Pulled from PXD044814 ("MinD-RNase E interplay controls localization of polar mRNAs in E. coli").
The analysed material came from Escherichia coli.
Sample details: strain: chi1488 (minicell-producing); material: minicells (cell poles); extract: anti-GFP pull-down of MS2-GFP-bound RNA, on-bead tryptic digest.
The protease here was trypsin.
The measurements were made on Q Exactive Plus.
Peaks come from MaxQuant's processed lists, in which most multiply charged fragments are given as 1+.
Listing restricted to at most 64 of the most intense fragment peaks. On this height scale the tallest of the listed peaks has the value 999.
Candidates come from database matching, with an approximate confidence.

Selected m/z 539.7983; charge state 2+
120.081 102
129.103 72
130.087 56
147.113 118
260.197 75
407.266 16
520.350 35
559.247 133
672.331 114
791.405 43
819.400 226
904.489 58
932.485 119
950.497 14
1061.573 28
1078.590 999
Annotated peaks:
147.113  y1
260.197  y2
407.266  y3
520.350  y4
559.247  b5
672.331  b6
819.400  b7
932.485  b8
129.103  y1-H2O
130.087  y1-NH3
791.405  a7
904.489  a8
1078.590  parent
120.081  F immonium
Candidate: REGTDLFLK - very high, 99%
Modifications: none
Molecular formula: C48H79N13O15
Monoisotopic mass: 1077.5819 Da
Precursor mass error: +0.2 ppm
Matched intensity: 98%
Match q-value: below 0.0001
From protein: Small ribosomal subunit protein uS4 (rpsD, P0A7W0)